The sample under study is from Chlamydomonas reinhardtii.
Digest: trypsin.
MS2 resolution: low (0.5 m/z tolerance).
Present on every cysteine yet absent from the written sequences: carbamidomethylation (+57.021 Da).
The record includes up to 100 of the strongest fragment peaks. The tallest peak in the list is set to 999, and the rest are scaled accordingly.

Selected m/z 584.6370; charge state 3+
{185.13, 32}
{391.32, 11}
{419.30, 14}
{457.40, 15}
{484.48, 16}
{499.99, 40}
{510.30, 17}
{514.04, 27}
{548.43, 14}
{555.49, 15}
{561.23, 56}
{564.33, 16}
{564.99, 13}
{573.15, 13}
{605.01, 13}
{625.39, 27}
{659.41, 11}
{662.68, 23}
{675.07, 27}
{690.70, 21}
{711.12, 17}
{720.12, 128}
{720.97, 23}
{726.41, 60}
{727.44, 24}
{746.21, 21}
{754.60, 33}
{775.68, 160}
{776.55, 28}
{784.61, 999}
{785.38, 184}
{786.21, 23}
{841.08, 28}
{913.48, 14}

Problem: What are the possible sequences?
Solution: ALEDDIQKLTDTYVK
Chance of being right: 99%

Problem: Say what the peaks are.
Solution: 784.61 y_13^2+, 775.68 y_13-18^2+, 720.12 y_12^2+, 726.41 y_6, 185.13 b_2, 841.08 y_14^2+, 514.04 b_9^2+, 625.39 y_5, 727.44 y_6 isotope, 913.48 b_8